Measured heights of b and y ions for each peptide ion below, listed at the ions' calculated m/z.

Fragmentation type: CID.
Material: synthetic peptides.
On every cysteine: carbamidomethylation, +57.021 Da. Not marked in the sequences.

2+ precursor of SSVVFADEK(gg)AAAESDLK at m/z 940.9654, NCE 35
pico 274.140 intens. 4 b3
pico 373.208 intens. 8 b4
pico 375.224 intens. 5 y3
pico 402.709 intens. 4 y8^2+
pico 462.256 intens. 25 y4
pico 520.277 intens. 6 b5
pico 523.777 intens. 2 y9^2+
pico 574.783 intens. 2 b10^2+
pico 588.299 intens. 2 y10^2+
pico 591.314 intens. 30 b6
pico 645.812 intens. 4 y11^2+
pico 662.336 intens. 55 y6
pico 681.331 intens. 7 y12^2+
pico 706.341 intens. 9 b7
pico 733.373 intens. 59 y7
pico 753.857 intens. 2 b14^2+
pico 754.865 intens. 46 y13^2+
pico 804.410 intens. 100 y8
pico 811.371 intens. 1 b15^2+
pico 835.383 intens. 10 b8
pico 853.933 intens. 10 y15^2+
pico 867.913 intens. 2 b16^2+
pico 897.449 intens. 4 y16^2+
pico 1046.548 intens. 31 y9
pico 1077.521 intens. 16 b9
pico 1148.558 intens. 18 b10
pico 1175.590 intens. 34 y10
pico 1219.595 intens. 21 b11
pico 1290.632 intens. 70 b12
pico 1361.654 intens. 61 y12
pico 1419.675 intens. 19 b13
pico 1506.707 intens. 6 b14
pico 1508.723 intens. 39 y13
pico 1607.791 intens. 4 y14
pico 1621.734 intens. 15 b15
pico 1706.859 intens. 1 y15
pico 1734.818 intens. 8 b16

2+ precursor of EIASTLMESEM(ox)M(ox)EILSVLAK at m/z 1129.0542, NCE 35
pico 331.234 intens. 12 y3
pico 430.302 intens. 6 y4
pico 502.251 intens. 4 b5
pico 517.334 intens. 25 y5
pico 583.812 intens. 4 y10^2+
pico 615.335 intens. 6 b6
pico 630.419 intens. 23 y6
pico 691.849 intens. 4 y12^2+
pico 743.503 intens. 6 y7
pico 746.375 intens. 4 b7
pico 756.370 intens. 8 y13^2+
pico 821.890 intens. 8 y14^2+
pico 872.545 intens. 10 y8
pico 875.418 intens. 10 b8
pico 878.432 intens. 4 y15^2+
pico 928.956 intens. 6 y16^2+
pico 962.450 intens. 8 b9
pico 972.472 intens. 15 y17^2+
pico 1007.991 intens. 27 y18^2+
pico 1019.581 intens. 21 y9
pico 1064.533 intens. 40 y19^2+
pico 1091.493 intens. 42 b10
pico 1166.616 intens. 23 y10
pico 1238.528 intens. 4 b11
pico 1295.659 intens. 25 y11
pico 1382.691 intens. 100 y12
pico 1385.563 intens. 4 b12
pico 1511.733 intens. 52 y13
pico 1514.606 intens. 10 b13
pico 1627.690 intens. 19 b14
pico 1642.774 intens. 46 y14
pico 1740.774 intens. 27 b15
pico 1755.858 intens. 10 y15
pico 1827.806 intens. 6 b16
pico 1856.905 intens. 4 y16
pico 1926.875 intens. 8 b17

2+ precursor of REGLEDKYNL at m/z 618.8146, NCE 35
pico 246.145 intens. 19 y2
pico 286.151 intens. 13 b2
pico 343.172 intens. 6 b3
pico 391.190 intens. 3 y6^2+
pico 409.208 intens. 10 y3
pico 414.714 intens. 4 b7^2+
pico 456.257 intens. 30 b4
pico 476.243 intens. 3 y8^2+
pico 496.246 intens. 66 b8^2+
pico 537.303 intens. 28 y4
pico 540.764 intens. 9 y9^2+
pico 553.267 intens. 57 b9^2+
pico 585.299 intens. 70 b5
pico 652.330 intens. 19 y5
pico 700.326 intens. 85 b6
pico 781.373 intens. 3 y6
pico 828.421 intens. 100 b7
pico 951.478 intens. 4 y8
pico 991.484 intens. 45 b8
pico 1080.521 intens. 3 y9

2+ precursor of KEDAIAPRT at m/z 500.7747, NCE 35
pico 222.632 intens. 2 y4^2+
pico 258.145 intens. 14 b2
pico 276.167 intens. 5 y2
pico 279.174 intens. 2 y5^2+
pico 314.669 intens. 6 b6^2+
pico 363.195 intens. 2 b7^2+
pico 372.206 intens. 9 y7^2+
pico 373.172 intens. 55 b3
pico 436.727 intens. 12 y8^2+
pico 441.246 intens. 62 b8^2+
pico 444.257 intens. 81 y4
pico 557.341 intens. 69 y5
pico 628.378 intens. 76 y6
pico 725.383 intens. 3 b7
pico 743.405 intens. 77 y7
pico 872.447 intens. 100 y8
pico 881.484 intens. 5 b8

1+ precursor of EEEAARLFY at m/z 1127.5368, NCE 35
pico 442.234 intens. 1 y3
pico 459.172 intens. 1 b4
pico 530.209 intens. 3 b5
pico 598.335 intens. 7 y4
pico 669.372 intens. 14 y5
pico 686.310 intens. 35 b6
pico 740.409 intens. 91 y6
pico 799.394 intens. 14 b7
pico 869.452 intens. 100 y7
pico 946.463 intens. 59 b8
pico 998.494 intens. 81 y8

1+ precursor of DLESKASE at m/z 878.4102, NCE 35
pico 358.161 intens. 17 b3
pico 434.225 intens. 18 y4
pico 445.193 intens. 30 b4
pico 521.257 intens. 51 y5
pico 573.288 intens. 67 b5
pico 644.325 intens. 100 b6
pico 650.299 intens. 15 y6
pico 731.357 intens. 97 b7
pico 763.383 intens. 62 y7

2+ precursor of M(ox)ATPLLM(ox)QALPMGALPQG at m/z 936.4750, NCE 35
pico 301.151 intens. 12 y3
pico 414.235 intens. 5 y4
pico 530.264 intens. 2 b5
pico 542.293 intens. 4 y6
pico 643.348 intens. 3 b6
pico 673.334 intens. 2 y7
pico 770.387 intens. 100 y8
pico 790.384 intens. 4 b7
pico 883.471 intens. 11 y9
pico 918.442 intens. 9 b8
pico 954.508 intens. 2 y10
pico 989.479 intens. 8 b9
pico 1082.566 intens. 5 y11
pico 1102.563 intens. 80 b10
pico 1229.602 intens. 3 y12
pico 1330.657 intens. 9 b12
pico 1342.686 intens. 2 y13
pico 1458.715 intens. 6 b14
pico 1552.823 intens. 4 y15
pico 1571.799 intens. 25 b15

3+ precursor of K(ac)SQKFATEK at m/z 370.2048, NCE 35
pico 129.576 intens. 13 b2^2+
pico 147.113 intens. 26 y1
pico 189.105 intens. 8 y3^2+
pico 224.624 intens. 4 y4^2+
pico 258.145 intens. 38 b2
pico 276.155 intens. 7 y2
pico 298.158 intens. 41 y5^2+
pico 331.187 intens. 46 b5^2+
pico 362.205 intens. 28 y6^2+
pico 377.203 intens. 46 y3
pico 386.203 intens. 16 b3
pico 417.229 intens. 22 b7^2+
pico 426.235 intens. 19 y7^2+
pico 448.240 intens. 100 y4
pico 469.751 intens. 90 y8^2+
pico 481.751 intens. 28 b8^2+
pico 514.298 intens. 39 b4
pico 595.309 intens. 37 y5
pico 661.367 intens. 4 b5
pico 723.404 intens. 2 y6
pico 732.404 intens. 4 b6
pico 833.452 intens. 2 b7

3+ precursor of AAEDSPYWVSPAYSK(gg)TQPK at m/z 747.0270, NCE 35
pico 244.166 intens. 7 y2
pico 272.124 intens. 4 b3
pico 358.208 intens. 3 y5^2+
pico 372.224 intens. 4 y3
pico 387.151 intens. 6 b4
pico 401.725 intens. 2 y6^2+
pico 473.272 intens. 7 y4
pico 474.183 intens. 18 b5
pico 483.256 intens. 7 y7^2+
pico 518.775 intens. 2 y8^2+
pico 567.301 intens. 13 y9^2+
pico 571.236 intens. 4 b6
pico 610.817 intens. 74 y10^2+
pico 660.351 intens. 42 y11^2+
pico 715.410 intens. 27 y5
pico 734.299 intens. 7 b7
pico 753.391 intens. 11 y12^2+
pico 802.442 intens. 8 y6
pico 834.923 intens. 11 y13^2+
pico 883.449 intens. 55 y14^2+
pico 883.905 intens. 100 b15^2+
pico 920.378 intens. 7 b8
pico 926.965 intens. 67 y15^2+
pico 934.429 intens. 4 b16^2+
pico 965.505 intens. 12 y7
pico 984.479 intens. 80 y16^2+
pico 998.458 intens. 11 b17^2+
pico 1019.447 intens. 14 b9
pico 1036.542 intens. 3 y8
pico 1049.000 intens. 39 y17^2+
pico 1084.518 intens. 1 y18^2+
pico 1106.479 intens. 4 b10
pico 1133.595 intens. 8 y9
pico 1220.627 intens. 5 y10

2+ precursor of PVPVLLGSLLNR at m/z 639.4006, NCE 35
pico 197.128 intens. 4 b2
pico 289.162 intens. 3 y2
pico 393.250 intens. 2 b4
pico 402.246 intens. 5 y3
pico 506.334 intens. 6 b5
pico 515.330 intens. 3 y4
pico 541.340 intens. 100 y10^2+
pico 590.874 intens. 2 y11^2+
pico 602.362 intens. 7 y5
pico 619.418 intens. 18 b6
pico 659.383 intens. 23 y6
pico 676.439 intens. 5 b7
pico 763.471 intens. 1 b8
pico 772.468 intens. 10 y7
pico 876.555 intens. 2 b9
pico 885.552 intens. 7 y8
pico 984.620 intens. 1 y9
pico 989.639 intens. 3 b10
pico 1081.673 intens. 41 y10

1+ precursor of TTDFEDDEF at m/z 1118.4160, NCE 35
pico 465.198 intens. 3 b4
pico 525.183 intens. 1 y4
pico 594.241 intens. 14 b5
pico 654.225 intens. 6 y5
pico 709.268 intens. 17 b6
pico 801.294 intens. 10 y6
pico 824.294 intens. 35 b7
pico 916.321 intens. 7 y7
pico 953.337 intens. 100 b8

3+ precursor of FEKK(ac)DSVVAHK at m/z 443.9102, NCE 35
pico 147.113 intens. 5 y1
pico 227.642 intens. 13 y4^2+
pico 277.118 intens. 22 b2
pico 284.172 intens. 9 y2
pico 288.163 intens. 2 b4^2+
pico 320.692 intens. 28 y6^2+
pico 345.676 intens. 29 b5^2+
pico 355.209 intens. 31 y3
pico 378.206 intens. 3 y7^2+
pico 389.193 intens. 20 b6^2+
pico 405.213 intens. 2 b3
pico 454.277 intens. 100 y4
pico 463.259 intens. 4 y8^2+
pico 488.261 intens. 6 b8^2+
pico 523.779 intens. 1 b9^2+
pico 527.306 intens. 62 y9^2+
pico 553.346 intens. 20 y5
pico 575.319 intens. 6 b4
pico 592.309 intens. 40 b10^2+
pico 640.378 intens. 11 y6
pico 690.346 intens. 31 b5
pico 755.405 intens. 2 y7
pico 777.378 intens. 12 b6
pico 876.446 intens. 12 b7
pico 925.510 intens. 1 y8
pico 1046.552 intens. 2 b9

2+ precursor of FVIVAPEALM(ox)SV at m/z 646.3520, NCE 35
pico 205.118 intens. 4 y2
pico 247.144 intens. 9 b2
pico 352.154 intens. 9 y3
pico 360.228 intens. 21 b3
pico 459.297 intens. 46 b4
pico 465.238 intens. 11 y4
pico 530.334 intens. 66 b5
pico 536.275 intens. 10 y5
pico 627.386 intens. 8 b6
pico 665.317 intens. 2 y6
pico 756.429 intens. 11 b7
pico 762.370 intens. 100 y7
pico 827.466 intens. 12 b8
pico 833.407 intens. 88 y8
pico 932.476 intens. 20 y9
pico 940.550 intens. 15 b9
pico 1045.560 intens. 3 y10
pico 1087.586 intens. 18 b10
pico 1174.618 intens. 2 b11

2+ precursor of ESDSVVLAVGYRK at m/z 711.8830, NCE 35
pico 303.214 intens. 5 y2
pico 332.109 intens. 2 b3
pico 347.206 intens. 2 y6^2+
pico 403.748 intens. 2 y7^2+
pico 419.141 intens. 3 b4
pico 453.282 intens. 4 y8^2+
pico 466.277 intens. 11 y3
pico 502.816 intens. 3 y9^2+
pico 518.209 intens. 11 b5
pico 523.299 intens. 57 y4
pico 546.332 intens. 30 y10^2+
pico 603.846 intens. 11 y11^2+
pico 617.278 intens. 7 b6
pico 622.367 intens. 43 y5
pico 638.830 intens. 7 b12^2+
pico 647.362 intens. 14 y12^2+
pico 693.404 intens. 100 y6
pico 730.362 intens. 4 b7
pico 801.399 intens. 9 b8
pico 806.488 intens. 65 y7
pico 900.467 intens. 5 b9
pico 905.557 intens. 67 y8
pico 957.489 intens. 2 b10
pico 1004.625 intens. 9 y9
pico 1091.657 intens. 3 y10
pico 1206.684 intens. 2 y11
pico 1276.653 intens. 8 b12
pico 1293.716 intens. 2 y12